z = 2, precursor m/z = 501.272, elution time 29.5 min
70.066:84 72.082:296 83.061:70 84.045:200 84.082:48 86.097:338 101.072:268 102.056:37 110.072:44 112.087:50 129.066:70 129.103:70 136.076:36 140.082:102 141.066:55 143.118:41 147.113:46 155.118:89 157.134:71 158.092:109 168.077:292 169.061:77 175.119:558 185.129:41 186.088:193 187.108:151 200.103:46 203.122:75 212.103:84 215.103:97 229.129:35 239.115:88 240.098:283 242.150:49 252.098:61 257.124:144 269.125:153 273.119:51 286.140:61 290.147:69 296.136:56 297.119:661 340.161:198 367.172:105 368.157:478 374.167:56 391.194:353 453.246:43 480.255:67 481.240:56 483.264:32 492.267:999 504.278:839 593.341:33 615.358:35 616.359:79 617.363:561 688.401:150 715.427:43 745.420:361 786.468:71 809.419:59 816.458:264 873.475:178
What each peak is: 84.045 [immonium Q-NH3], 86.097 [immonium L/I], 101.072 [a1+], 112.087 [immonium R-NH3], 129.066 [internal GA], 157.134 [internal AI-CO], 158.092 [a2+], 168.077 [b2-H2O+], 169.061 [b2-NH3+], 175.119 [y1+], 185.129 [internal AI], 186.088 [b2+], 200.103 [internal AGA], 229.129 [a3+], 239.115 [b3-H2O+], 240.098 [b3-NH3+], 242.150 [internal GAI], 257.124 [b3+], 273.119 [y2-NH3+], 290.147 [y2+], 296.136 [b4-H2O+], 297.119 [b4-NH3+], 367.172 [b5-H2O+], 368.157 [b5-NH3+], 374.167 [y3-NH3+], 391.194 [y3+], 480.255 [b6-H2O+], 481.240 [b6-NH3+], 492.267 [prec-H2O++], 504.278 [y4+], 593.341 [b7-H2O+], 617.363 [y5+], 688.401 [y6+], 745.420 [y7+], 809.419 [b9-H2O+], 816.458 [y8+], 873.475 [y9+]
Possible sequences:
  QGAGAILTDR, 0.99
Modifications: none
Explained intensity: 79%
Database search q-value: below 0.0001
Protein: UDP-N-acetylmuramoyl-L-alanyl-D-glutamate--2,6-diaminopimelate ligase (murE, A1AZK4)
Observed mass: 1000.529 Da

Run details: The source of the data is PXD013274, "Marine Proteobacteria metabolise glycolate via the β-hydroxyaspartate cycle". The sample was obtained from Paracoccus denitrificans PD1222. The sample: strain: PD1222; material: cells; time: mid-exponential phase; extract: SDS lysate, tryptic peptides (SP3). Protein digestion was performed with trypsin. Recorded on Q Exactive.